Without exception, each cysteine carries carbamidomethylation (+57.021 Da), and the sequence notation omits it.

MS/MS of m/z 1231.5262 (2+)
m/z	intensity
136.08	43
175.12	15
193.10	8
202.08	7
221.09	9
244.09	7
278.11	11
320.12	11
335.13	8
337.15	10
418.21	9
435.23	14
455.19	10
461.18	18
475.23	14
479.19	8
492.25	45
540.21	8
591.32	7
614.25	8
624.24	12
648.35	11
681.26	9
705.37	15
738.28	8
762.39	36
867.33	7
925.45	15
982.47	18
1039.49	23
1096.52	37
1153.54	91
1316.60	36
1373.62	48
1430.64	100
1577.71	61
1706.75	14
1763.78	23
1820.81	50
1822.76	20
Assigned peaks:
- 175.12: y1 +R
- 435.23: y3 +PY
- 492.25: y4 +G
- 591.32: y5 +V
- 648.35: y6 +G
- 705.37: y7 +G
- 762.39: y8 +G
- 925.45: y9 +Y
- 982.47: y10 +G
- 1039.49: y11 +G
- 1096.52: y12 +G
- 1153.54: y13 +G
- 1316.60: y14 +Y
- 1373.62: y15 +G
- 1430.64: y16 +G
- 1577.71: y17 +F
- 1706.75: y18 +E
- 1763.78: y19 +G
- 1820.81: y20 +G
- 202.08: b3 +SGG
- 479.19: b6 +YGG
- 418.21: y3-NH3
- 475.23: y4-NH3
- 461.18: b6-H2O
- 624.24: b7-H2O
- 681.26: b8-H2O
- 738.28: b9-H2O
- 867.33: b10-H2O
- 193.10: int(GY-CO)
- 221.09: int(GY)
- 244.09: int(GGE)
- 278.11: int(GGY)
- 335.13: int(GGYG)
- 136.08: Y immonium
First choice: SGGYGGYGGEFGGYGGGGYGGGVGPYR
Confidence: 0.99
PTMs: none
Elemental formula: C110H144N30O36
Error: +0.8 ppm
Matched intensity: 93%
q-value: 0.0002
Observed mass: 2461.038 Da
Order not shown by the fragments: S1-G3, Y4-G6, P25-Y26

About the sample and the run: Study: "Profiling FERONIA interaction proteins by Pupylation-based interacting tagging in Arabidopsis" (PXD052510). Derived from Arabidopsis thaliana. The study profiles proteins interacting with the receptor kinase FERONIA in Arabidopsis using pupylation-based proximity tagging (PUP-IT) with FLAG-PupE enrichment. Protoplasts transiently expressing FER-PafA (or PafA alone) and seedlings or flowers of an estradiol-inducible PUP-IT FER transgenic line (estradiol versus DMSO) were analysed in triplicate. Conditions of this sample: strain: Col-0; extract: anti-FLAG immunoprecipitation of pupylated proteins. Protein digestion was performed with trypsin. Recorded with HCD fragmentation (instrument: Orbitrap Fusion Lumos).